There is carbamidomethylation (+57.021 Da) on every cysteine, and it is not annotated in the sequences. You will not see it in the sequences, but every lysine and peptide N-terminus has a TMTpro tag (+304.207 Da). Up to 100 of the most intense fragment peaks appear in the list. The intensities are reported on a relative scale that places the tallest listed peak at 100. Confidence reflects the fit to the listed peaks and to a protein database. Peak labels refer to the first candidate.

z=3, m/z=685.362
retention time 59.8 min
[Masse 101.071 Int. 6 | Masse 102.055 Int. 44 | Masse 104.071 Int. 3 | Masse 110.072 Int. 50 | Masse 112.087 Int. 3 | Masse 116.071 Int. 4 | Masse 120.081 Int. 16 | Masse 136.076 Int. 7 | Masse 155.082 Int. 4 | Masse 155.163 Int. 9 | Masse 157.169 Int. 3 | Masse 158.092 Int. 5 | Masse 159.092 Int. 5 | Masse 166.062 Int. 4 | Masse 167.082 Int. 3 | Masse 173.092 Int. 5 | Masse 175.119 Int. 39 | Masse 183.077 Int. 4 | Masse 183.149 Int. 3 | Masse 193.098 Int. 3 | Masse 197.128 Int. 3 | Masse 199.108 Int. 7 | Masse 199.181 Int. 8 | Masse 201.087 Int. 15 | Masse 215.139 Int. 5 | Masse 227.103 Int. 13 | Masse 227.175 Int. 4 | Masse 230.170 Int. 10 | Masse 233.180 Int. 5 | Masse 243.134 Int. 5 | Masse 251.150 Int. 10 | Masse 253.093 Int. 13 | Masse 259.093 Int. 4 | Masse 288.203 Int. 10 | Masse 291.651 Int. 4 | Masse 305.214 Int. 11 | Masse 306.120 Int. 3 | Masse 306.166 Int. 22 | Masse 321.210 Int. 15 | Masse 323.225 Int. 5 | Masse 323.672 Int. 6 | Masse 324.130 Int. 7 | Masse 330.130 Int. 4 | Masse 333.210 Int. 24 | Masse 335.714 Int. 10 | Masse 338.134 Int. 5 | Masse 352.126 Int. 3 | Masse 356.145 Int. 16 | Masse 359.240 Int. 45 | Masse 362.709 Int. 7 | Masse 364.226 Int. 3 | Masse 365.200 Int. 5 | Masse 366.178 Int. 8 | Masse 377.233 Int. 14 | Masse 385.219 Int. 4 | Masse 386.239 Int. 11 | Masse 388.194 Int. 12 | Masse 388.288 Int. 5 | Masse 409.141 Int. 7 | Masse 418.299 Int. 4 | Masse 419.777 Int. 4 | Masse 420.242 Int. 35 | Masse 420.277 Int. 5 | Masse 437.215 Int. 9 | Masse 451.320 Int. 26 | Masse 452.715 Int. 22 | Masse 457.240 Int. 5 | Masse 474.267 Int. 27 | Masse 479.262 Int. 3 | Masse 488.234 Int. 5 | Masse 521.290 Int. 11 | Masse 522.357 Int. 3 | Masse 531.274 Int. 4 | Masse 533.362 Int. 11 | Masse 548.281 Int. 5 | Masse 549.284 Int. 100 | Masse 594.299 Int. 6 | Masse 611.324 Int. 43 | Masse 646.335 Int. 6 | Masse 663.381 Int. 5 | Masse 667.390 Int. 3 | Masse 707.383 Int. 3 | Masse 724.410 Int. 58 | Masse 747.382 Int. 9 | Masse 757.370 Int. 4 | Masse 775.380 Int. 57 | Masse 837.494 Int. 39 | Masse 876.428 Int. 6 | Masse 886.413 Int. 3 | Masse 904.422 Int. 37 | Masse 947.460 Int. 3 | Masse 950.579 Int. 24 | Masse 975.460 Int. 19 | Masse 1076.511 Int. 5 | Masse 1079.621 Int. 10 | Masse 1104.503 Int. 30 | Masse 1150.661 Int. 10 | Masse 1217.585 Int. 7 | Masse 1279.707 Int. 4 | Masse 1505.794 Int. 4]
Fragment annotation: 175.119 y1 +R, 288.203 y2 +L, 359.240 y3 +A, 474.267 y4 +D, 611.324 y5 +H, 306.166 y5(2+), 724.410 y6 +L, 362.709 y6(2+), 837.494 y7 +I, 950.579 y8 +L, 1079.621 y9 +E, 1150.661 y10 +A, 1279.707 y11 +E, 1505.794 y13 +PE, 420.242 b1 +D, 549.284 b2 +E, 646.335 b3 +P, 775.380 b4 +E, 904.422 b5 +E, 975.460 b6 +A, 1104.503 b7 +E, 1217.585 b8 +L, 158.092 y1-NH3, 457.240 y4-NH3, 594.299 y5-NH3, 707.383 y6-NH3, 531.274 b2-H2O, 757.370 b4-H2O, 886.413 b5-H2O, 521.290 a2, 747.382 a4, 876.428 a5, 947.460 a6, 1076.511 a7, 173.092 internal EA-CO, 183.077 internal EA-H2O, 199.108 internal EP-CO, 199.181 internal LI-CO, 201.087 internal EA, 215.139 internal EL-CO, 227.103 internal EP, 227.175 internal LI, 243.134 internal EL, 251.150 internal LH, 253.093 internal HD, 259.093 internal EE, 324.130 internal HDA, 330.130 internal EEA, 338.134 internal EPE-H2O, 356.145 internal EPE, 366.178 internal LHD, 437.215 internal LHDA, 479.262 internal ILHD, 102.055 imm. E, 110.072 imm. H, 112.087 imm. R-NH3, 305.214 cleaved tag
Interpretation: DEPEEAELILHDALR, probability 0.99
Monoisotopic mass: 2053.0652 Da
Backbone bonds with an ion: 14 of 14
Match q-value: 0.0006
Measured neutral mass: 2053.064 Da
Order not fixed by the main ion series: none

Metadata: Sample origin: Homo sapiens. Sample conditions: strain: PC3; fraction: 18. Digestion enzyme: trypsin. Precursors were fragmented using HCD; instrument: Q Exactive.